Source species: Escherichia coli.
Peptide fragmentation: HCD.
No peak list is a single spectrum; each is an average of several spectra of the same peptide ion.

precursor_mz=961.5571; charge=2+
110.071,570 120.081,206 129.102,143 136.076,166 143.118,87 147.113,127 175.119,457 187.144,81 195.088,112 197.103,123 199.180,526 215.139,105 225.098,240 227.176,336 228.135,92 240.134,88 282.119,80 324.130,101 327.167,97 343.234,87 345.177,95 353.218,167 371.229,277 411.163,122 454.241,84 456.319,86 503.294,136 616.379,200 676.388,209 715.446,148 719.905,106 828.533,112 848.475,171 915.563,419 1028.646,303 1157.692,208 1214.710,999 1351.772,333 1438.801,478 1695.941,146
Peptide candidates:
* IISGISHGEISLVLNTLR (confidence 0.99)
Modifications: none | Elemental formula: C85H148N24O26 | Calculated monoisotopic mass: 1921.0997 Da | Matched intensity: 87% | Organism: Escherichia coli
Identified fragments: 110.071 [Imm-H]; 175.119 [y1]; 187.144 [int(TL-CO)]; 195.088 [int(HG)]; 197.103 [int(SH-CO)]; 199.180 [a2]; 215.139 [int(TL)]; 225.098 [int(SH)]; 227.176 [b2]; 228.135 [int(LN)]; 282.119 [int(SHG)]; 324.130 [int(HGE)]; 343.234 [a4]; 345.177 [int(SGIS)]; 353.218 [b4-H2O]; 371.229 [b4]; 411.163 [int(SHGE)]; 503.294 [y4]; 616.379 [y5]; 676.388 [y12++]; 715.446 [y6]; 719.905 [y13++]; 828.533 [y7]; 848.475 [y16++]; 915.563 [y8]; 1028.646 [y9]; 1157.692 [y10]; 1214.710 [y11]; 1351.772 [y12]; 1438.801 [y13]; 1695.941 [y16]